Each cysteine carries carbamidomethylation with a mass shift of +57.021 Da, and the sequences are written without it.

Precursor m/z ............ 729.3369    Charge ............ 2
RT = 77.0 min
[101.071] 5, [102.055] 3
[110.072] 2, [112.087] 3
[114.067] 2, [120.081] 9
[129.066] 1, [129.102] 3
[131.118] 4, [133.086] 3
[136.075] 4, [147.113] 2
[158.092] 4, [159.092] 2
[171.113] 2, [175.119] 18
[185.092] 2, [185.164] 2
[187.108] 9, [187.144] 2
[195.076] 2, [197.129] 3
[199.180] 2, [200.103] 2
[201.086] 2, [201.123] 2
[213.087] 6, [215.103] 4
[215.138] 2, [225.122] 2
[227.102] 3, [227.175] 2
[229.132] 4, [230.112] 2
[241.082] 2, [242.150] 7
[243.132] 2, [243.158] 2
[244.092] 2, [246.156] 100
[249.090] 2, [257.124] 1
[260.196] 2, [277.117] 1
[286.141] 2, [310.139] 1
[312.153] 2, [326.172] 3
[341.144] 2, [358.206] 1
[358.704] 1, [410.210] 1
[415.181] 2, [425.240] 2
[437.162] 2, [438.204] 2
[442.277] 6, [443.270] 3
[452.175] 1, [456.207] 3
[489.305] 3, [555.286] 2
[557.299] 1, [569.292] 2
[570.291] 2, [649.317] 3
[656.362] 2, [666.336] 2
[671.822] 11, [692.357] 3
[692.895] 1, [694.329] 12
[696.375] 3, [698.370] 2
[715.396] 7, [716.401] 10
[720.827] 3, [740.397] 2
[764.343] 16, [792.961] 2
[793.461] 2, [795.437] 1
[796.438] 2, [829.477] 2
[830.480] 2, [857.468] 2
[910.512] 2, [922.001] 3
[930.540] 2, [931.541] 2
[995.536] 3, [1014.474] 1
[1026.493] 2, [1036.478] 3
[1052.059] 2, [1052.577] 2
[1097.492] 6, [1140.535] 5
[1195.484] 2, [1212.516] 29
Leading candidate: DVAELVDWFDAR + a sodium ion in place of a proton (+21.982 Da) (site open)
Certainty: probable, 90%
Other contenders: none
Neutral mass: 1456.659 Da
Explained peaks: 112.087 -> imm(R-NH3), 120.081 -> imm(F), 158.092 -> y1-NH3, 159.092 -> imm(W), 171.113 -> internal VA, 175.119 -> y1, 187.108 -> a2, 215.103 -> b2, 229.132 -> y2-NH3, 246.156 -> y2, 286.141 -> b3, 437.162 -> b4, 649.317 -> b6, 671.822 -> y11 2+, 694.329 -> y5, 720.827 -> precursor-NH3 2+, 764.343 -> b7, 1097.492 -> b9, 1212.516 -> b10

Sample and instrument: The digesting enzyme was trypsin. The peptide ions were fragmented by HCD; the mass spectrometer was Q Exactive HF.